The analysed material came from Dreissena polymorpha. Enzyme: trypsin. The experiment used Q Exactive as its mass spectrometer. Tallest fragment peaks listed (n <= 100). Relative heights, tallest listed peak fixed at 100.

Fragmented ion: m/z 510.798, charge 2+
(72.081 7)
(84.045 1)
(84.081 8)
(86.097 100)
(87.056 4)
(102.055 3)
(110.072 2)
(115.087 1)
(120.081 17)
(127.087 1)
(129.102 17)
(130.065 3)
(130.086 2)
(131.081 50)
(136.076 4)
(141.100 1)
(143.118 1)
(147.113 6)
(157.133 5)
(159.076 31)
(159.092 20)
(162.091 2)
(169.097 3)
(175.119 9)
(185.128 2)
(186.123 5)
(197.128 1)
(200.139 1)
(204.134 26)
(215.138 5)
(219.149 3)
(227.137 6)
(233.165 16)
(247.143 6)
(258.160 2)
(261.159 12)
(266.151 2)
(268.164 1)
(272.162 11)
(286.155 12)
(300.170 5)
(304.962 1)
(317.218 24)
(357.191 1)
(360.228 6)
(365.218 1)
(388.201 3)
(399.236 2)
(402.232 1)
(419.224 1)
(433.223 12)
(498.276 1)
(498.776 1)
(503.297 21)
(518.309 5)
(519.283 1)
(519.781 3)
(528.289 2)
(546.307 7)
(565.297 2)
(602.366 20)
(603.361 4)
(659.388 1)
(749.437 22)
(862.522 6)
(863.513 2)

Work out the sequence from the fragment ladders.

The precursor at m/z 510.798 with charge 2+ has a neutral mass of 1019.581 Da.

With water plus a proton (19.018) as the starting point, the y ladder from the C-terminus reads:
y1 147.113: +128.095 = K
y2 204.134: +57.021 = G
y3 317.218: +113.084 = L/I
y4 503.297: +186.079 = W
y5 602.366: +99.069 = V
y6 749.437: +147.071 = F
y7 862.522: +113.085 = L/I
Subtracting the last y ion from MH+: 158.07 = maybe A + S, or G + T; order not shown

b series, N-terminal end first, starting from the mass of a proton (1.007):
b2 159.076: +158.069 = maybe A + S, or G + T; order not shown
b3 272.162: +113.086 = L/I
b4 419.224: +147.062 = F

Result: <gap 158.069>LFVWLGK, incomplete where a mass is shown. L = Leu or Ile.

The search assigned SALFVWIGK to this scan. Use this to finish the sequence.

SA accounts for the 158.069 gap (calc. 158.069).
Peptide mass: 1019.580 Da (calculated).

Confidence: confident
Identified fragments: {"86.10": "immonium L/I", "131.08": "a2", "159.08": "b2", "204.13": "y2", "317.22": "y3", "749.44": "y6", "503.30": "y4", "159.09": "immonium W", "602.37": "y5", "129.10": "y1-H2O", "120.08": "immonium F", "233.17": "internal LF-CO", "286.16": "internal VW", "433.22": "internal FVW", "261.16": "internal LF", "272.16": "b3", "84.08": "immonium K-NH3", "72.08": "immonium V", "546.31": "internal LFVW", "360.23": "internal LFV", "862.52": "y7", "147.11": "y1", "247.14": "internal FV", "186.12": "y2-H2O", "157.13": "internal AL-CO", "300.17": "internal WI", "219.15": "internal FV-CO", "399.24": "internal VWI", "185.13": "internal AL", "130.09": "y1-NH3", "258.16": "internal VW-CO", "419.22": "b4", "357.19": "internal WIG"}